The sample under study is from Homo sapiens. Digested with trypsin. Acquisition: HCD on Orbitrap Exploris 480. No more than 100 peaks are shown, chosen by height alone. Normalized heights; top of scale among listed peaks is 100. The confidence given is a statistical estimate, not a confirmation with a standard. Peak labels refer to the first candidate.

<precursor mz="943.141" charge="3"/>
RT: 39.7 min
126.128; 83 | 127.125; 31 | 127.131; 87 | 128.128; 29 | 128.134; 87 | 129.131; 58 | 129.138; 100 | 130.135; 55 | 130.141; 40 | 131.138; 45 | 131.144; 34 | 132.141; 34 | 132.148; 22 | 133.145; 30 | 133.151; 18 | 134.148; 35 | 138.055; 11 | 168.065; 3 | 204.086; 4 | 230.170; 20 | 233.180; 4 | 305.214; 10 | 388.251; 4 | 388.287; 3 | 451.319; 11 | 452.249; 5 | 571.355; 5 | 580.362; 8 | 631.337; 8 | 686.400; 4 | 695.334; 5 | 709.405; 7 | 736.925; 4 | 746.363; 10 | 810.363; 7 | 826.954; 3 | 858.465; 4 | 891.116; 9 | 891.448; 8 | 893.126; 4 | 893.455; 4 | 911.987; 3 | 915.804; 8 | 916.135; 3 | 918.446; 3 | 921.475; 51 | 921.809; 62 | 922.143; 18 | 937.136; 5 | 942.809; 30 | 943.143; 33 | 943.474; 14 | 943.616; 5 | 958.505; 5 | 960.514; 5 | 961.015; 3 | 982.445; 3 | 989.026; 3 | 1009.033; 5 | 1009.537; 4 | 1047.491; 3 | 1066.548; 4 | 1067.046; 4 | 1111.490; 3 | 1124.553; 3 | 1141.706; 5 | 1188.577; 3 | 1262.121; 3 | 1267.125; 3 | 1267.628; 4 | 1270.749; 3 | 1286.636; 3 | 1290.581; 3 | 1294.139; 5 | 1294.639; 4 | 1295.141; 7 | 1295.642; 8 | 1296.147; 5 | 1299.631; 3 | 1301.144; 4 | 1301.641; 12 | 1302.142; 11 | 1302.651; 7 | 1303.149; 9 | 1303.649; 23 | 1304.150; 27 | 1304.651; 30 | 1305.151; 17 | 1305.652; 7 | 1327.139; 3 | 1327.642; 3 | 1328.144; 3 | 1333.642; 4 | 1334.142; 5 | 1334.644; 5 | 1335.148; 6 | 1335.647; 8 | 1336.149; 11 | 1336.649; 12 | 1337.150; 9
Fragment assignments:
- 129.138: tag reporter
- 128.134: tag reporter
- 127.131: tag reporter
- 126.128: tag reporter
- 921.809: p-CH4SO^3 isotope
- 129.131: tag reporter
- 130.135: tag reporter
- 921.475: p-CH4SO^3
- 131.138: tag reporter
- 130.141: tag reporter
- 134.148: tag reporter
- 132.141: tag reporter
- 131.144: tag reporter
- 943.143: p^3 isotope
- 127.125: tag reporter
- 942.809: p^3
- 133.145: tag reporter
- 128.128: tag reporter
- 132.148: tag reporter
- 922.143: p-CH4SO^3 2nd isotope
- 133.151: tag reporter
- 943.474: p^3 2nd isotope
- 451.319: y1
- 746.363: b4-CH4SO
- 305.214: whole tag
- 631.337: b3-CH4SO
- 580.362: y2
- 709.405: y3
- 810.363: b4
- 571.355: y4^2
- 1009.033: y12^2
- 937.136: p-NH3^3
- 1141.706: y4
- 695.334: b3
- 452.249: b1
- 958.505: y11^2
- 736.925: y7^2
- 1009.537: y12^2 isotope
- 1066.548: y13^2
- 858.465: y9^2
- 686.400: y6^2
- 1067.046: y13^2 isotope
- 1270.749: y5
- 1047.491: b7-CH4SO
- 1111.490: b7
- 1290.581: b9-CH4SO
- 918.446: b6-CH4SO
- 982.445: b6
Best match: [+304.2071]-M[+15.9949]QN[+0.9840]DTAENETTEK[+304.2071]EEK[+304.2071] with an M+1 precursor - probable
Mods: a TMTpro tag on the N-terminus, oxidation on M1, deamidation on N3, a TMTpro tag on K13 and a TMTpro tag on K16
Elemental formula: C98[13C]21H195N23[15N]6O46S
Calculated monoisotopic mass: 2825.4058 Da
Bonds covered: 13 of 15
Source protein: Caldesmon (CALD1, Q05682)
Position in protein: 137-152
Taxon: Homo sapiens
Precursor neutral mass: 2826.401 Da (M+1 peak)
Order not fixed by the main ion series: Q2-N3, N8-E9